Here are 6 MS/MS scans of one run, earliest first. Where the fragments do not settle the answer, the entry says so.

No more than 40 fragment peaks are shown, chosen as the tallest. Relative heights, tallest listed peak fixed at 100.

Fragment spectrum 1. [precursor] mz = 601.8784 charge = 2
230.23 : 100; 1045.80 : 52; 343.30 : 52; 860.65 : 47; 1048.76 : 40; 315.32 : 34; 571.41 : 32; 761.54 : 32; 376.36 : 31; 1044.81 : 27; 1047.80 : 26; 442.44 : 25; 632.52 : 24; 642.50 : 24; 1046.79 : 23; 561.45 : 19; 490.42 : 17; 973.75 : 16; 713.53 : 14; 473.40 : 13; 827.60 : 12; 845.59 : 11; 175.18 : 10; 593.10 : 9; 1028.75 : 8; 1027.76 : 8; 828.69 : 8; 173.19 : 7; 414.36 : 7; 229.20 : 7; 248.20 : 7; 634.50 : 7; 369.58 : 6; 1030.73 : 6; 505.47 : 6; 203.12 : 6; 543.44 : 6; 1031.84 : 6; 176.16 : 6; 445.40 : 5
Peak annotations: [(376.36, "y1"), (490.42, "y2"), (561.45, "y3"), (632.52, "y4"), (761.54, "y5"), (860.65, "y6"), (343.30, "b1"), (442.44, "b2"), (571.41, "b3"), (642.50, "b4"), (713.53, "b5"), (827.60, "b6"), (473.40, "y2-NH3"), (315.32, "a1"), (414.36, "a2"), (593.10, "precursor-H2O 2+"), (828.69, "b6 M+1")]
Sequence: (tmt)-IVEAANK(tmt), 0.99
Theoretical neutral mass: 1201.7436 Da
Share of listed intensity explained: 50%

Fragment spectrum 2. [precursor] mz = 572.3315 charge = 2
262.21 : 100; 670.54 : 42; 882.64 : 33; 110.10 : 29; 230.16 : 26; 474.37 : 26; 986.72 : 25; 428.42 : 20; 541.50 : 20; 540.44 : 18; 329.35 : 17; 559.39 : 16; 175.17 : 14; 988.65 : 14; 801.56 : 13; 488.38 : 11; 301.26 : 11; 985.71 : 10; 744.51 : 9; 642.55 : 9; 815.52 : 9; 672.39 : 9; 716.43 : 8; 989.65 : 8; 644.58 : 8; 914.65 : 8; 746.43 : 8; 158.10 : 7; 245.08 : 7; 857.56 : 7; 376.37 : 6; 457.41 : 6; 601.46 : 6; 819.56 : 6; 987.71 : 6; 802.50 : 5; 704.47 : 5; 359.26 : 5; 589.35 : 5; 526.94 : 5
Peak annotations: [(175.17, "y1"), (262.21, "y2"), (474.37, "y4"), (716.43, "y6"), (815.52, "y7"), (329.35, "b1"), (428.42, "b2"), (541.50, "b3"), (670.54, "b4"), (882.64, "b6"), (158.10, "y1-NH3"), (359.26, "y3-H2O"), (457.41, "y4-NH3"), (301.26, "a1"), (642.55, "a4")]
Sequence: (tmt)-VVLEPDSR, 0.99
Theoretical neutral mass: 1142.6498 Da
Share of listed intensity explained: 55%

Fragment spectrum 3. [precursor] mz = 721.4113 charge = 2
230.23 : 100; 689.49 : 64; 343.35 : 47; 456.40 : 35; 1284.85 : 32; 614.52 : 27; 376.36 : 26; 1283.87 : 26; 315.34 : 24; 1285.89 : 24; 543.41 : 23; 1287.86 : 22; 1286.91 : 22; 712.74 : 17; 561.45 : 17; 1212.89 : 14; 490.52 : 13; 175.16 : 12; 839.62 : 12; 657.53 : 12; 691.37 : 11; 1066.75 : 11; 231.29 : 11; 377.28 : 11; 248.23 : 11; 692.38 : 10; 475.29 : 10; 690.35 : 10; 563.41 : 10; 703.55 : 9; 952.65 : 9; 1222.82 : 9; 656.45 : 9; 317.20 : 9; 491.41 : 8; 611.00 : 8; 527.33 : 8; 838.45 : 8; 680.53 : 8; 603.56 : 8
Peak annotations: [(376.36, "y1"), (603.56, "y3"), (839.62, "b5"), (1066.75, "b7"), (490.52, "y2 or b2"), (952.65, "y6 or b6"), (712.74, "precursor-H2O 2+")]
Sequence: (tmt)-FIM(ox)DSLNK(tmt), 0.65

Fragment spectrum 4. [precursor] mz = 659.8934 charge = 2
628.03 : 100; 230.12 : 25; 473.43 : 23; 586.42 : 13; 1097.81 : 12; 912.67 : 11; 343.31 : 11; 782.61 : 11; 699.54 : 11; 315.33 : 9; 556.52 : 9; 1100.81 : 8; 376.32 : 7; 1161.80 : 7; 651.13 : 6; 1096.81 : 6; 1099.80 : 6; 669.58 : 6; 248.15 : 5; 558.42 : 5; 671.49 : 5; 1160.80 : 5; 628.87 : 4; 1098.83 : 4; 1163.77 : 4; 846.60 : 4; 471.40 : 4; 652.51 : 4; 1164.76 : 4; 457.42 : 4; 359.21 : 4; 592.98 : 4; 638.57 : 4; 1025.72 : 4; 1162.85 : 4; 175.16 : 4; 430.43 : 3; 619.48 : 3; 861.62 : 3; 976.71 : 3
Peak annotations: [(175.16, "y1"), (586.42, "y5"), (699.54, "y6"), (359.21, "b1"), (473.43, "b2 or y4"), (651.13, "precursor-H2O 2+")]
Sequence: (tmt)-ENFLLARAR, 0.85
Theoretical neutral mass: 1317.7720 Da
Share of listed intensity explained: 16%

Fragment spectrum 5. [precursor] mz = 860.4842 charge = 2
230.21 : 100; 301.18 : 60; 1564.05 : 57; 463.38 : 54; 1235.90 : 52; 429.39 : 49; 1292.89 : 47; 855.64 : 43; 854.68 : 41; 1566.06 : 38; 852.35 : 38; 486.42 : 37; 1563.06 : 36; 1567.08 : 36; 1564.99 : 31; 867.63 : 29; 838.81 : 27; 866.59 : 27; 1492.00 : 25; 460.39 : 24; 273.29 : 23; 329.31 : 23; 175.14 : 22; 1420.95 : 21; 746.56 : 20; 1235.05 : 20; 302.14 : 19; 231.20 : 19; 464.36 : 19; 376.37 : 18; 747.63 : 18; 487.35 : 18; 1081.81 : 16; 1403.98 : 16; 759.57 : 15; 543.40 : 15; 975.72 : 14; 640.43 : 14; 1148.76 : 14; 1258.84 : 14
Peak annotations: [(175.14, "y1"), (543.40, "y5"), (854.68, "y8"), (301.18, "b1"), (429.39, "b2"), (640.43, "b5"), (866.59, "b7"), (273.29, "a1"), (486.42, "y4 or b3")]
Sequence: (tmt)-AQGPGPEPTLGPLTR, 0.99
Theoretical neutral mass: 1718.9518 Da
Share of listed intensity explained: 24%

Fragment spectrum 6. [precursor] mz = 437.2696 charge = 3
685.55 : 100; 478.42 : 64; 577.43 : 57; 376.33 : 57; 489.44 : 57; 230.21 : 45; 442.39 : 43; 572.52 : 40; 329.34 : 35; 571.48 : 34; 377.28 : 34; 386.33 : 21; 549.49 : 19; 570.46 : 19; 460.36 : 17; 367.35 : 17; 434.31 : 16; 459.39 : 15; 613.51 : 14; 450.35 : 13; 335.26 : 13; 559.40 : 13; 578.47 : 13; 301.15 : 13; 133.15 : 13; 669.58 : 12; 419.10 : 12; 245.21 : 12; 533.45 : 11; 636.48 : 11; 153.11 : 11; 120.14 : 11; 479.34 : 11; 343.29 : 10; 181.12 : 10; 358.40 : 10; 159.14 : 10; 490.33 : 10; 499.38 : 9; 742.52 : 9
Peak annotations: [(376.33, "y1"), (489.44, "y2"), (245.21, "y2 2+"), (636.48, "y3"), (367.35, "y4 2+"), (478.42, "b2"), (577.43, "b3"), (460.36, "b2-H2O"), (559.40, "b3-H2O"), (450.35, "a2"), (549.49, "a3"), (120.14, "immonium F"), (479.34, "b2 M+1"), (490.33, "y2 M+1"), (578.47, "b3 M+1")]
Sequence: (tmt)-FTVPM(ox)LK(tmt), 0.99
Theoretical neutral mass: 1308.7881 Da
Share of listed intensity explained: 41%

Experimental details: In terms of species, the sample is from Homo sapiens. The digesting enzyme was trypsin. Mass spectrometer: Orbitrap Fusion. Fragmentation method: HCD. Low-resolution MS/MS; allow 0.5 m/z on fragment masses.